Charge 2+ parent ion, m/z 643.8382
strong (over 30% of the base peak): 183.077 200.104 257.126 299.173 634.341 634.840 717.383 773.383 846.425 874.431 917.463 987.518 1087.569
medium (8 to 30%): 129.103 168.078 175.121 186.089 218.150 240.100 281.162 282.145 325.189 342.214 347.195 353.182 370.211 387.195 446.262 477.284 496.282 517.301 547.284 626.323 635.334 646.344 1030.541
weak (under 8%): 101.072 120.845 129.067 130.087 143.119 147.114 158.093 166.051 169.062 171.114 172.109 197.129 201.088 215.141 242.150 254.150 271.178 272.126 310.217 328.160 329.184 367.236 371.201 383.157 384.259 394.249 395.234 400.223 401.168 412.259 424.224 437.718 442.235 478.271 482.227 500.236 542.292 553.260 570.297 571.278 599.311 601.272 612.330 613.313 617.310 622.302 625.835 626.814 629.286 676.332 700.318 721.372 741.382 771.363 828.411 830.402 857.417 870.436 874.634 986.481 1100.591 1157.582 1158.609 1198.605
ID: AQGLAEAEAVEAK (very high)
Mods: none | Formula: C54H91N15O21 | Intensity explained: 48% | Bond coverage: 11 of 12 | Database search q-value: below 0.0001 | Source protein: Flotillin, C-terminal domain protein (DEACI_0823, A0A8S0WWC2) | Location: 386-398 | Organism: Acididesulfobacillus acetoxydans | Measured neutral mass: 1285.662 Da
Annotated peaks: 1087.569 is y11; 917.463 is y9; 200.104 is b2; 257.126 is b3; 846.425 is y8; 717.383 is y7; 183.077 is b2-NH3; 347.195 is y3; 517.301 is y5; 342.214 is a4; 446.262 is y4; 646.344 is y6; 353.182 is b4-NH3; 1030.541 is y10; 218.150 is y2; 240.100 is b3-NH3; 370.211 is b4; 129.103 is y1-H2O; 599.311 is y12-H2O²⁺; 171.114 is int GL; 101.072 is imm. Q; 272.126 is int AEA; 329.184 is y3-H2O; 201.088 is int AE; 143.119 is int GL-CO; 553.260 is b6-NH3; 1198.605 is y12-NH3; 242.150 is int GLA; 147.114 is y1; 424.224 is b5-NH3; 570.297 is b6; 401.168 is int AEAE; 130.087 is y1-NH3; 172.109 is a2; 828.411 is y8-H2O
Probable second peptide in the scan: QGIITPETAAER (2+, m/z 643.34): 175.121 is y1; 186.089 is b2; 299.173 is b3; 412.259 is b4; 547.284 is y5; 676.332 is y6; 773.383 is y7; 874.431 is y8; 987.518 is y9

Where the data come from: The biological source of the sample is Acididesulfobacillus acetoxydans. Enzyme: trypsin. Fragmentation: HCD; instrument: Orbitrap Exploris 480.